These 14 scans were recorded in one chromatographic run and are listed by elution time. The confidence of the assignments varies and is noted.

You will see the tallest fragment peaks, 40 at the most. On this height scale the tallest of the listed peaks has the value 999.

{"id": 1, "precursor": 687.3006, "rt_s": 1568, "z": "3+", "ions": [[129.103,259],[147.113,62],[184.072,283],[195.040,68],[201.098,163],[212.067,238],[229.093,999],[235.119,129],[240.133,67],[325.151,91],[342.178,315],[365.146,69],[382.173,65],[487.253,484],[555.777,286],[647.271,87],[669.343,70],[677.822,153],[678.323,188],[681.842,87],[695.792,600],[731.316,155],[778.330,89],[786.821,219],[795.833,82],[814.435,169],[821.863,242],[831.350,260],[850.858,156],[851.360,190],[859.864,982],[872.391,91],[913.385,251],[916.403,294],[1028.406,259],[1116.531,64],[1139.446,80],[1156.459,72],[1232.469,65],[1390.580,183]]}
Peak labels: 147.113 y1 +K, 487.253 y4 +PNE, 913.385 y8, 1028.406 y9 +N[Deamidated], 1156.459 y10 +Q, 647.271 y11++ +H, 1390.580 y12 +P, 695.792 y12++, 731.316 y13++ +A, 795.833 y14++ +E, 831.350 y15++ +A, 859.864 y16++ +G, 916.403 y17++ +L, 229.093 b2 +NN, 342.178 b3 +L, 129.103 y1-H2O, 1139.446 y10-NH3, 786.821 y14-H2O++, 850.858 y16-H2O++, 851.360 y16-NH3++, 212.067 b2-NH3, 325.151 b3-NH3, 382.173 b4-NH3, 778.330 b15-H2O++, 201.098 a2, 235.119 internal PH
Leading candidate: NNLGAEAPHQN[Deamidated]GECHPNEK
Confidence in the match: 0.99
Monoisotopic mass: 2058.8814 Da; Organism: Mus musculus; Measured neutral mass: 2058.880 Da

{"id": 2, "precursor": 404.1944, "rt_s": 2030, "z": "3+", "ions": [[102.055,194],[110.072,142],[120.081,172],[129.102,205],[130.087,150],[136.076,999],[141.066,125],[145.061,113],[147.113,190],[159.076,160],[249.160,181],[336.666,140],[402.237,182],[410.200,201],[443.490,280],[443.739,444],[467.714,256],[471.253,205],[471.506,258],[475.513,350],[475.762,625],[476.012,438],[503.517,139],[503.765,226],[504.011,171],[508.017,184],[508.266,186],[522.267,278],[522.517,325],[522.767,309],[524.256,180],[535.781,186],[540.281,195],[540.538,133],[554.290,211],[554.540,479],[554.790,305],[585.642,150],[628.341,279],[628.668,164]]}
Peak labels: 147.113 y1 +K, 336.666 y5++, 410.200 y6++ +F, 467.714 y7++ +D, 524.256 y8++ +L, 129.102 y1-H2O, 130.087 y1-NH3, 249.160 a2, 102.055 Imm-E, 110.072 Imm-H, 120.081 Imm-F, 136.076 Imm-Y
Leading candidate: YLDFHRCEK
Confidence in the match: 0.95
Monoisotopic mass: 1209.5601 Da; Organism: Mus musculus; Measured neutral mass: 1209.561 Da

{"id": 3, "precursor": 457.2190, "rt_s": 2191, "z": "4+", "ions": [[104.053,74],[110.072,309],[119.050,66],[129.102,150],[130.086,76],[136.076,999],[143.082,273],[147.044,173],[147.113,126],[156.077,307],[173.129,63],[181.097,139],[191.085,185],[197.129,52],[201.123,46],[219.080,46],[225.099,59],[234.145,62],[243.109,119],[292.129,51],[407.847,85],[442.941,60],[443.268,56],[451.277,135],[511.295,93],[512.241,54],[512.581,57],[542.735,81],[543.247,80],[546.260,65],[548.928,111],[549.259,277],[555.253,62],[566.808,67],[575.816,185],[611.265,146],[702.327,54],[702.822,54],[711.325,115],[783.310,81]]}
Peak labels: 156.077 y1 +H, 243.109 y2 +S, 555.253 y5 +SPQ, 542.735 y9++, 611.265 y10++ +H, 407.847 y10+++, 711.325 y12++ +SI, 292.129 b2 +YQ, 225.099 y2-H2O, 173.129 internal LS-CO, 201.123 internal LS, 110.072 Imm-H, 136.076 Imm-Y
Leading candidate: YQLSIHEREDSPQSH
Confidence in the match: 0.99
Monoisotopic mass: 1824.8391 Da; Organism: Mus musculus; Measured neutral mass: 1824.847 Da

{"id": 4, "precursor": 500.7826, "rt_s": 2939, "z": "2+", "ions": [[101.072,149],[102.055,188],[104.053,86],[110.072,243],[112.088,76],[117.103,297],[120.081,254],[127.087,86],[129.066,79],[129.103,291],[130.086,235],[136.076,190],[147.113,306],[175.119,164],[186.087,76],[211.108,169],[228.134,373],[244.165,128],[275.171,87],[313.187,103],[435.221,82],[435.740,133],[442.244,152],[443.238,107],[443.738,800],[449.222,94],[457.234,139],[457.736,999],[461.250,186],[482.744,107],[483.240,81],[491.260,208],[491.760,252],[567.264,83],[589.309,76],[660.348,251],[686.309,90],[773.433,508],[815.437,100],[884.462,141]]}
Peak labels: 147.113 y1 +K, 275.171 y2 +Q, 461.250 y3 +W, 589.309 y4 +Q, 660.348 y5 +A, 773.433 y6 +L, 228.134 b2 +VQ, 129.103 y1-H2O, 130.086 y1-NH3, 443.238 y3-H2O, 884.462 y7-NH3, 211.108 b2-NH3, 313.187 internal QLA, 101.072 Imm-Q
Leading candidate: VQLAQWQK
Confidence in the match: 0.99
Monoisotopic mass: 999.5502 Da; Organism: Mus musculus; Measured neutral mass: 999.551 Da

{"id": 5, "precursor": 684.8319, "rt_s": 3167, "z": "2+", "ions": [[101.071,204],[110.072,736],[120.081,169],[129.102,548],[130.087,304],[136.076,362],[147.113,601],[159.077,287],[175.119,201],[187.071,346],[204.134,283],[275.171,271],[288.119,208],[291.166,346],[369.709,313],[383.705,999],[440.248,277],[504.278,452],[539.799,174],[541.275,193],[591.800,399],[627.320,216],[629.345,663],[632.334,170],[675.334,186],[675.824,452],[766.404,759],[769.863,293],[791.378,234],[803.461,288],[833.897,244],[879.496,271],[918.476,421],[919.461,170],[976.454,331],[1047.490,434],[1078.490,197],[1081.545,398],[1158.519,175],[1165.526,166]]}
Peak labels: 147.113 y1 +K, 204.134 y2 +G, 291.166 y3 +S, 803.461 y7, 918.476 y8 +D, 1081.545 y9 +Y, 541.275 y9++, 591.800 y10++ +T, 627.320 y11++ +A, 187.071 b2 +DA, 288.119 b3 +T, 1078.490 b9, 1165.526 b10 +S, 129.102 y1-H2O, 130.087 y1-NH3, 159.077 a2, 675.824 precursor-H2O++, 136.076 Imm-Y
Leading candidate: DATYDGRWLSGK
Confidence in the match: 0.99
Monoisotopic mass: 1367.6470 Da; Organism: Mus musculus; Measured neutral mass: 1367.649 Da

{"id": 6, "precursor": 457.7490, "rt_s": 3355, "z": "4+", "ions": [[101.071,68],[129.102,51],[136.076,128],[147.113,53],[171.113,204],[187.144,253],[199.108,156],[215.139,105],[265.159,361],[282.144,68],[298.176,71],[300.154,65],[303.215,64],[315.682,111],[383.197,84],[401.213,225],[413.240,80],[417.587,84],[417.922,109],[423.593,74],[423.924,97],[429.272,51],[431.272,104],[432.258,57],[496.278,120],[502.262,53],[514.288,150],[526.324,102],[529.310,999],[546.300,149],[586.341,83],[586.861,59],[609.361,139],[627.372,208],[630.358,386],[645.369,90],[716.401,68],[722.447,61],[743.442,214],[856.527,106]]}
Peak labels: 147.113 y1 +K, 303.215 y2 +R, 431.272 y4 +GA, 546.300 y5 +D, 645.369 y6 +V, 716.401 y7 +A, 215.139 b2 +TL, 129.102 y1-H2O, 187.144 a2, 101.071 Imm-Q, 136.076 Imm-Y
Leading candidate: TLVHLGEYQAAVDGARK
Confidence in the match: 0.90
Monoisotopic mass: 1826.9639 Da; Measured neutral mass: 1826.967 Da

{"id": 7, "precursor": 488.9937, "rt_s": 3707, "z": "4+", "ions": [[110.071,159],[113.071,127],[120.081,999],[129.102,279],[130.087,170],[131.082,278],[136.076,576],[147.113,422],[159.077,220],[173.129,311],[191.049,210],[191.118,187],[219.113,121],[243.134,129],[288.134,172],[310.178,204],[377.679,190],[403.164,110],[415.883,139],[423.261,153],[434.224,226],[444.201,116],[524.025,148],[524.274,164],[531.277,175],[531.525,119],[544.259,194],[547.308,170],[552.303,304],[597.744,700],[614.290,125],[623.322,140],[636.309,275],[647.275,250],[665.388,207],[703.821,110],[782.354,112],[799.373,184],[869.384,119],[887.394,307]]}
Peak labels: 147.113 y1 +K, 434.224 y4 +GET, 547.308 y5 +I, 597.744 b10++, 647.275 b11++ +V, 703.821 b12++ +L, 129.102 y1-H2O, 130.087 y1-NH3, 136.076 Imm-Y
Leading candidate: QRN[Deamidated]GCRPYCDVLIGETK
Confidence in the match: 0.85
Other candidates: something unlisted (0.15)
Monoisotopic mass: 1951.9244 Da; Organism: Mus musculus; Measured neutral mass: 1951.946 Da

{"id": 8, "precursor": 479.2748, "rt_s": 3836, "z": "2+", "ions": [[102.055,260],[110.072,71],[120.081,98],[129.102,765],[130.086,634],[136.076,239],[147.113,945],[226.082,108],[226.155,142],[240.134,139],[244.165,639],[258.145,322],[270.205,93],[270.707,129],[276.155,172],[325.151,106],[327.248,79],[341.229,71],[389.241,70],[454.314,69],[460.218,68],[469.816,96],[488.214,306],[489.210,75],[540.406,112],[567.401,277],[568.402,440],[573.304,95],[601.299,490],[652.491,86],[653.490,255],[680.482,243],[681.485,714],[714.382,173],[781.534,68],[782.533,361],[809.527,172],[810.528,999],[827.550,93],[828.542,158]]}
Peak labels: 147.113 y1 +K, 244.165 y2 +P, 226.082 b2 +QD[Dehydrated], 325.151 b3 +V, 488.214 b4 +Y, 601.299 b5 +L, 714.382 b6 +L, 129.102 y1-H2O, 130.086 y1-NH3, 226.155 y2-H2O, 460.218 a4, 573.304 a5, 136.076 Imm-Y
Leading candidate: QD[Dehydrated]VYLLPK
Confidence in the match: 0.70
Other candidates: something unlisted (0.30)
Measured neutral mass: 956.535 Da

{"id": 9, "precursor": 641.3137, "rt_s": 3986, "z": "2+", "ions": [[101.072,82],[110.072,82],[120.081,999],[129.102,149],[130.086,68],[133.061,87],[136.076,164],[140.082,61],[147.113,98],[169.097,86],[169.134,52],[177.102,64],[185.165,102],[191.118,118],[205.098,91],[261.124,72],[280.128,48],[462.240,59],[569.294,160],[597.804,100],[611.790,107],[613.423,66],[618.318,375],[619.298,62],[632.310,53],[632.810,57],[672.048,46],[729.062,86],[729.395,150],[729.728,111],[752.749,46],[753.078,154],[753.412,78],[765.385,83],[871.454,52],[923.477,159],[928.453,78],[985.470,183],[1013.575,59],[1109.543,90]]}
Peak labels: 147.113 y1 +K, 129.102 y1-H2O, 130.086 y1-NH3, 185.165 a2, 632.310 precursor-NH3++, 101.072 Imm-Q, 120.081 Imm-F, 632.810 precursor-NH3++ iso1
Leading candidate: LVQCVDAFEEK picked at isotope +1
Confidence in the match: 0.40
Other candidates: something unlisted (0.60)
Measured neutral mass: 1280.613 Da (M+1 peak)

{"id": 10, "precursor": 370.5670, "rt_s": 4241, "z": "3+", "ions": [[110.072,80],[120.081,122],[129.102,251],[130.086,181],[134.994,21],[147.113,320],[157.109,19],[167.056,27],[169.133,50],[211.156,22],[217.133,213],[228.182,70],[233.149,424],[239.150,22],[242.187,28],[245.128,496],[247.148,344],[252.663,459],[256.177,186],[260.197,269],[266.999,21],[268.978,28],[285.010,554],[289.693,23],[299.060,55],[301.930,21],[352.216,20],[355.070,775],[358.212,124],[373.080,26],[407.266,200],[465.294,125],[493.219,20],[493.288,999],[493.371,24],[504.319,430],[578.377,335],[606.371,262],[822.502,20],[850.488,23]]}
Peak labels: 147.113 y1 +K, 260.197 y2 +I, 407.266 y3 +F, 504.319 y4 +P, 252.663 y4++, 256.177 b2 +RV, 493.288 b5 +PT[Dehydrated]G, 247.148 b5++, 606.371 b6 +L, 352.216 b7++ +P, 850.488 b8 +F, 129.102 y1-H2O, 130.086 y1-NH3, 242.187 y2-H2O, 239.150 b2-NH3, 120.081 b2-NH3++, 228.182 a2, 465.294 a5, 578.377 a6, 822.502 a8, 217.133 internal PF-CO, 245.128 internal PF, 358.212 internal LPF
Leading candidate: RVPT[Dehydrated]GLPFIK
Confidence in the match: 0.85
Other candidates: something unlisted (0.15)
Monoisotopic mass: 1108.6757 Da; Organism: Mus musculus; Measured neutral mass: 1108.679 Da

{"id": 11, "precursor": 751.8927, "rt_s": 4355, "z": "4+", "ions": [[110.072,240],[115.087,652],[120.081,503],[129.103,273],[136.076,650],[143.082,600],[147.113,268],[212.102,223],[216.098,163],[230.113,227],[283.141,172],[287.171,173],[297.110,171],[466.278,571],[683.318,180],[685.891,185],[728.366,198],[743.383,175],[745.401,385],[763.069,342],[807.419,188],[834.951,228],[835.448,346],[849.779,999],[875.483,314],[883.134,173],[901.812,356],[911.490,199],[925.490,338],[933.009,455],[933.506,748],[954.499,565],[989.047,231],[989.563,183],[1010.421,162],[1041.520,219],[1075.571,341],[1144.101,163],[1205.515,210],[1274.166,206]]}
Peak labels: 147.113 y1 +K, 466.278 y3 +YR, 728.366 y5 +FD, 834.951 y15++, 933.009 y17++ +PV, 1075.571 y20++ +GEV, 1144.101 y21++ +H, 763.069 y21+++, 1274.166 y23++ +PY, 849.779 y23+++, 901.812 y25+++ +GV, 925.490 y26+++ +A, 954.499 y27+++ +S, 143.082 b2 +AA, 230.113 b3 +S, 129.103 y1-H2O, 875.483 y16-H2O++, 212.102 b3-H2O, 283.141 b4-H2O, 115.087 a2, 216.098 internal SAG, 683.318 internal PYHGEV, 110.072 Imm-H, 120.081 Imm-F, 136.076 Imm-Y, 835.448 y15++ iso1, 933.506 y17++ iso1
Leading candidate: AASAGVPYHGEVPVSLARAQGSVAFDYRK picked at isotope +1
Confidence in the match: 0.90
Monoisotopic mass: 3002.5363 Da; Organism: Mus musculus; Measured neutral mass: 3003.542 Da (M+1 peak)

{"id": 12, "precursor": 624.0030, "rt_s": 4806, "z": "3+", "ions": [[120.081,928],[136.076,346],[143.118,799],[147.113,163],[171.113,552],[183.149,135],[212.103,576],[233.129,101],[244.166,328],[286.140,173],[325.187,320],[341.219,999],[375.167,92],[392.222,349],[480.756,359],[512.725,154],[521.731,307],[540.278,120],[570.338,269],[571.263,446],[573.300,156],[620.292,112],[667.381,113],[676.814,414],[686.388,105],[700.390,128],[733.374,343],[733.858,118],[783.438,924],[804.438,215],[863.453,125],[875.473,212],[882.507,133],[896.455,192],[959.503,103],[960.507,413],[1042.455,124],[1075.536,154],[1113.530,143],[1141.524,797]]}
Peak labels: 147.113 y1 +K, 667.381 y5, 896.455 y7 +DN, 570.338 b6, 804.438 b8 +YA, 875.473 b9 +A, 120.081 Imm-F, 136.076 Imm-Y
Leading candidate: RSLGVGYAAVDNPIFYK
Confidence in the match: 0.65
Other candidates: something unlisted (0.35)
Measured neutral mass: 1868.987 Da

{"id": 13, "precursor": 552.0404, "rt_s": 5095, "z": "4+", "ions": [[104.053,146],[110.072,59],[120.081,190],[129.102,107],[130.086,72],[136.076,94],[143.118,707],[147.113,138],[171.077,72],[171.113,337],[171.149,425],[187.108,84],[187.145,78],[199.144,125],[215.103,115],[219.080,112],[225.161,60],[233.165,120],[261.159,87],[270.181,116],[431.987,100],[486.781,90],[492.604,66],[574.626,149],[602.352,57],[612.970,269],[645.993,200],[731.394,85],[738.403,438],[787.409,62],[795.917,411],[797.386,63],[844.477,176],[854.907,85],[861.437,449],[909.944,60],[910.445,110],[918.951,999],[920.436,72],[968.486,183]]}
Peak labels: 147.113 y1 +K, 738.403 y12++, 492.604 y12+++, 795.917 y13++ +N[Deamidated], 861.437 y14++ +M, 574.626 y14+++, 918.951 y15++ +D, 612.970 y15+++, 968.486 y16++ +V, 645.993 y16+++, 171.113 b2 +GL, 270.181 b3 +V, 129.102 y1-H2O, 130.086 y1-NH3, 787.409 y13-NH3++, 909.944 y15-H2O++, 910.445 y15-NH3++, 143.118 a2, 171.149 internal VV-CO, 187.108 internal VD-CO, 199.144 internal VV, 215.103 internal VD, 104.053 Imm-M, 120.081 Imm-F
Leading candidate: GLVVDMN[Deamidated]GFEEERRLAQLK
Confidence in the match: 0.90
Monoisotopic mass: 2204.1260 Da; Organism: Mus musculus; Measured neutral mass: 2204.132 Da

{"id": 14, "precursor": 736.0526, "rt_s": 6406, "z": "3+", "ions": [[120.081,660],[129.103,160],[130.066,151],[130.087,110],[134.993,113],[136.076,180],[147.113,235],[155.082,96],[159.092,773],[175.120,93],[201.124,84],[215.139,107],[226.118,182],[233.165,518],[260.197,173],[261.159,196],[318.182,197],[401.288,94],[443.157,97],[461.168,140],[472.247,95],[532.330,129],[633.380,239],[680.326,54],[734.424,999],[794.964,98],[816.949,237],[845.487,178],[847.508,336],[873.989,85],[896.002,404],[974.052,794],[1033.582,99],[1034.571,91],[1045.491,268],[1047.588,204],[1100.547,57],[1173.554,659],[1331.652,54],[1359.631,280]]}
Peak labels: 175.120 y1 +R, 401.288 y3 +LL, 532.330 y4 +M, 633.380 y5 +T, 734.424 y6 +T, 847.508 y7 +L, 1033.582 y8 +W, 816.949 y13++, 461.168 b4, 1045.491 b9, 1173.554 b10 +Q, 1359.631 b11 +W, 680.326 b11++, 443.157 b4-H2O, 201.124 internal SI, 215.139 internal LT, 120.081 Imm-F, 159.092 Imm-W
Leading candidate: EFD[Dehydrated]SISRLDQWLTTMLLR
Confidence in the match: 0.55
Other candidates: E[Dehydrated]FDSISRLDQWLTTMLLR (0.15); EFDS[Dehydrated]ISRLDQWLTTMLLR (0.15)
Same sequence; the site is what is uncertain.
Organism: Mus musculus; Measured neutral mass: 2205.136 Da

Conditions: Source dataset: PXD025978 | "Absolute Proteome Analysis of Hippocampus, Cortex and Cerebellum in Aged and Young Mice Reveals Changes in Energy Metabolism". Species of origin: Mus musculus. Sample conditions: strain: C57BL/10J; extract: SDS lysate, MED FASP LysC and trypsin digest. For digestion, trypsin was used. Setup: Q Exactive HF, HCD.